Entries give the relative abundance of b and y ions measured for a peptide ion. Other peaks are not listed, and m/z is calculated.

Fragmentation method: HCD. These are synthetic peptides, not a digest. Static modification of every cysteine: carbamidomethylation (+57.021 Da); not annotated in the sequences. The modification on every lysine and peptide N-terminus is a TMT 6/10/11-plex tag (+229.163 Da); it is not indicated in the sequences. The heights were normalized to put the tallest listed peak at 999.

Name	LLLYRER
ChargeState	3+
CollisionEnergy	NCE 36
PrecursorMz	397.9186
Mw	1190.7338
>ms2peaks
175.119 529 (y1)
230.635 20 (y3++)
304.162 220 (y2)
312.167 60 (y4++)
343.254 909 (b1)
368.709 80 (y5++)
425.251 260 (y6++)
444.797 100 (b5++)
456.338 999 (b2)
460.263 20 (y3)
569.422 300 (b3)
623.326 70 (y4)
732.486 70 (b4)
736.410 70 (y5)
849.494 50 (y6)

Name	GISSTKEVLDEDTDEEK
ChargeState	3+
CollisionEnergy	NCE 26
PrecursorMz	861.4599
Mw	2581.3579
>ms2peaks
287.192 240 (b1)
376.276 579 (y1)
400.276 260 (b2)
487.308 170 (b3)
505.318 290 (y2)
516.826 150 (b6++)
574.340 80 (b4)
581.348 669 (b7++)
630.882 500 (b8++)
634.361 659 (y3)
675.387 110 (b5)
687.424 300 (b9++)
744.937 999 (b10++)
749.388 180 (y4)
809.459 210 (b11++)
850.436 529 (y5)
866.972 490 (b12++)
917.496 60 (b13++)
954.496 40 (y12++)
965.462 200 (y6)
975.009 350 (b14++)
1005.020 40 (y13++)
1032.645 30 (b6)
1039.531 110 (b15++)
1048.536 60 (y14++)
1092.052 90 (y15++)
1094.505 470 (y7)
1104.052 100 (b16++)
1148.594 30 (y16++)
1161.688 70 (b7)
1209.532 270 (y8)
1260.756 60 (b8)
1322.616 200 (y9)
1373.840 20 (b9)
1421.684 90 (y10)
1488.867 50 (b10)
1550.727 60 (y11)
1732.937 30 (b12)

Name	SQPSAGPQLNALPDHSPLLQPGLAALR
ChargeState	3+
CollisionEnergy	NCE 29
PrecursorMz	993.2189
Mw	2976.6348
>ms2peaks
175.119 80 (y1)
288.203 10 (y2)
317.202 60 (b1)
359.240 20 (y3)
430.277 30 (y4)
445.261 310 (b2)
542.314 10 (b3)
574.861 20 (y11++)
600.383 10 (y6)
629.346 120 (b4)
686.907 100 (y13++)
697.436 400 (y7)
700.383 310 (b5)
757.404 350 (b6)
792.946 350 (y15++)
825.494 160 (y8)
849.489 90 (y16++)
854.457 20 (b7)
871.955 140 (b15++)
885.007 30 (y17++)
915.471 270 (b16++)
938.578 90 (y9)
942.029 20 (y18++)
963.997 20 (b17++)
982.516 250 (b8)
998.571 20 (y19++)
1020.539 60 (b18++)
1051.662 40 (y10)
1077.081 80 (b19++)
1095.600 140 (b9)
1111.126 10 (y21++)
1139.637 30 (y22++)
1141.111 130 (b20++)
1148.715 999 (y11)
1209.642 130 (b10)
1218.148 10 (b22++)
1218.672 20 (y24++)
1235.747 410 (y12)
1267.198 100 (y25++)
1280.680 300 (b11)
1310.208 20 (b24++)
1345.727 10 (b25++)
1372.806 210 (y13)
1393.764 529 (b12)
1402.269 20 (b26++)
1487.833 70 (y14)
1584.886 859 (y15)
1605.843 70 (b14)
1697.970 60 (y16)
1769.007 30 (y17)
1883.050 30 (y18)

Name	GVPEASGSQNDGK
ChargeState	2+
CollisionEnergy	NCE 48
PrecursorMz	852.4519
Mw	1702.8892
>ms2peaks
287.192 999 (b1)
376.276 60 (y1)
386.260 350 (b2)
433.297 370 (y2)
483.313 10 (b3)
548.324 50 (y3)
612.355 80 (b4)
662.367 40 (y4)
683.393 30 (b5)
770.425 10 (b6)
877.458 10 (y6)
1021.511 20 (y8)
1092.548 10 (y9)
1318.644 10 (y11)

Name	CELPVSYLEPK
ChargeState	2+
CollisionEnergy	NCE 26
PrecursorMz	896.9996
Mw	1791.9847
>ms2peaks
376.276 110 (y1)
390.201 70 (b1)
473.328 999 (y2)
519.243 250 (b2)
602.371 150 (y3)
632.328 509 (b3)
715.455 100 (y4)
729.380 30 (b4)
828.449 80 (b5)
878.518 50 (y5)
915.481 80 (b6)
965.551 110 (y6)
1064.619 20 (y7)
1078.544 80 (b7)
1161.672 370 (y8)
1191.628 100 (b8)
1274.756 70 (y9)
1320.671 490 (b9)
1403.798 30 (y10)

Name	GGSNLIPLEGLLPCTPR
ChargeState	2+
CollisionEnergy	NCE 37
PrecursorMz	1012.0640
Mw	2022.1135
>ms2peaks
175.119 50 (y1)
272.172 130 (y2)
287.192 60 (b1)
344.213 60 (b2)
373.219 40 (y3)
431.245 100 (b3)
533.250 10 (y4)
545.288 699 (b4)
630.303 110 (y5)
658.372 989 (b5)
771.456 789 (b6)
856.471 30 (y7)
868.509 10 (b7)
913.492 310 (y8)
981.593 40 (b8)
1042.535 60 (y9)
1110.636 50 (b9)
1155.619 50 (y10)
1167.657 60 (b10)
1252.672 999 (y11)
1280.741 60 (b11)
1365.756 140 (y12)
1393.825 50 (b12)
1478.840 50 (y13)
1592.883 30 (y14)
1679.915 20 (y15)
1736.936 20 (y16)
1849.009 20 (b16)